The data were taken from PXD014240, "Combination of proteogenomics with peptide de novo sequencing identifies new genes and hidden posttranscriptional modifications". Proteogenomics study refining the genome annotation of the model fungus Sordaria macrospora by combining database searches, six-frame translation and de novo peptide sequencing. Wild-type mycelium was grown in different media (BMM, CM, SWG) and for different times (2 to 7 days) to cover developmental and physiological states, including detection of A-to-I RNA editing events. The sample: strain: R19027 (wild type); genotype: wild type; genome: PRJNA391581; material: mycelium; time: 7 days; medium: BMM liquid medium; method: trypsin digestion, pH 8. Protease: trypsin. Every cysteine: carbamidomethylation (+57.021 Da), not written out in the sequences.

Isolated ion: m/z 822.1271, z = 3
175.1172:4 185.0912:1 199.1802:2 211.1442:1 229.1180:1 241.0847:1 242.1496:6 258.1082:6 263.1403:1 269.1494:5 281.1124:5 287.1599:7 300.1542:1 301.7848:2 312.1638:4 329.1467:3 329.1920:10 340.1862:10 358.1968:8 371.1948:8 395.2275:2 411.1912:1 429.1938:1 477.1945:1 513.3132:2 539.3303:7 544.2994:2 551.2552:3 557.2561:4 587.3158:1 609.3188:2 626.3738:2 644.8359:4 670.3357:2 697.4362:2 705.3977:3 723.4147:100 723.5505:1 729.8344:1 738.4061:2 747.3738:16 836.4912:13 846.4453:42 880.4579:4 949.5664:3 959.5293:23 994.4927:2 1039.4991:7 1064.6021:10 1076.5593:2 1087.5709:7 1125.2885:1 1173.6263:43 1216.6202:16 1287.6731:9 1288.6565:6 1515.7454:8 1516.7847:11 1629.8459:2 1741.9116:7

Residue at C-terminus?
The residue is arginine (R).

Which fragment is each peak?
y1 +R (175.1172) | y3 +PG (329.1920) | y5 +PI (539.3303) | y6 +S (626.3738) | y7 +P (723.4147) | y8 +L (836.4912) | y9 +L (949.5664) | y10 +D (1064.6021) | b5 (551.2552) | b7 +PV (747.3738) | b8 +V (846.4453) | b9 +L (959.5293) | b10 +Q (1087.5709) | b10 2+ (544.2994) | b11 +E (1216.6202) | b12 +A (1287.6731) | y3-NH3 (312.1638) | y7-H2O (705.3977) | internal-PS (185.0912) | internal-LP (211.1442) | internal-ID (229.1180) | internal-LQ (242.1496) | internal-QE (258.1082) | internal-AID (300.1542) | internal-QEA (329.1467) | internal-LPSP (395.2275) | internal-EAID (429.1938)

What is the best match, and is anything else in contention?
[-17.0265]-QPGREPVVLQEAIDLLPSPIPGR 0.99

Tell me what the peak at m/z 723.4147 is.
The ion y7 gives the peak at m/z 723.4147; it corresponds to the last 7 residues (PSPIPGR), charge 1+.